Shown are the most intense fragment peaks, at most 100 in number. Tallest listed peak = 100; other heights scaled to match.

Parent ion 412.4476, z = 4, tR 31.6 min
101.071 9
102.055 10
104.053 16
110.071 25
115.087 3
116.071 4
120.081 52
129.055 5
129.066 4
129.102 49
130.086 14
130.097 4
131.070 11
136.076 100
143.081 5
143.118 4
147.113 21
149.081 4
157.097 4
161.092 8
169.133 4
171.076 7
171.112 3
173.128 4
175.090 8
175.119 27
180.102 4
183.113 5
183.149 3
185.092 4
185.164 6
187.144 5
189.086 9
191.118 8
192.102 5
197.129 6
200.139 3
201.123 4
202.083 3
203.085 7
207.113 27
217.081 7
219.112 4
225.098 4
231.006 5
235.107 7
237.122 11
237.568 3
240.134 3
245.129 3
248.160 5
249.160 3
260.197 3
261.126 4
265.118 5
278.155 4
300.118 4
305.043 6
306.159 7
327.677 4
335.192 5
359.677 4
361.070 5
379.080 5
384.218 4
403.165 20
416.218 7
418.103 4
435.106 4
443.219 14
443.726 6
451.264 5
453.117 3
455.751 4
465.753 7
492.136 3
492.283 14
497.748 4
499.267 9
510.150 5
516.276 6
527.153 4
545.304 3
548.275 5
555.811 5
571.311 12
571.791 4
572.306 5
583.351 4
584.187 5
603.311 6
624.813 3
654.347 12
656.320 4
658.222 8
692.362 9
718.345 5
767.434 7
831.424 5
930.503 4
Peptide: AYTSETYLM(ox)KHMR [99%]
Matched intensity: 37%
Cleavages seen: 9 of 12
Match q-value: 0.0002
Organism: Homo sapiens
Stretches of unproven order: A1-Y2, T3-E5
Peak identities: 175.119 = y1 | 306.159 = y2 | 443.219 = y3 | 571.311 = y4 | 718.345 = y5 | 359.677 = y5(2+) | 831.424 = y6 | 416.218 = y6(2+) | 497.748 = y7(2+) | 548.275 = y8(2+) | 235.107 = b2 | 654.347 = y5-64 | 327.677 = y5-64(2+) | 767.434 = y6-64 | 384.218 = y6-64(2+) | 465.753 = y7-64(2+) | 516.276 = y8-64(2+) | 207.113 = a2 | 102.055 = immonium E | 104.053 = immonium M | 110.071 = immonium H | 136.076 = immonium Y

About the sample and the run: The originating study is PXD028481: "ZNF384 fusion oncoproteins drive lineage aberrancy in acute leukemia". Sample organism: Homo sapiens. The sample: extract: RIME chromatin immunoprecipitation. Enzymatic digestion was performed using trypsin. Spectra were acquired by HCD fragmentation; the instrument was Q Exactive.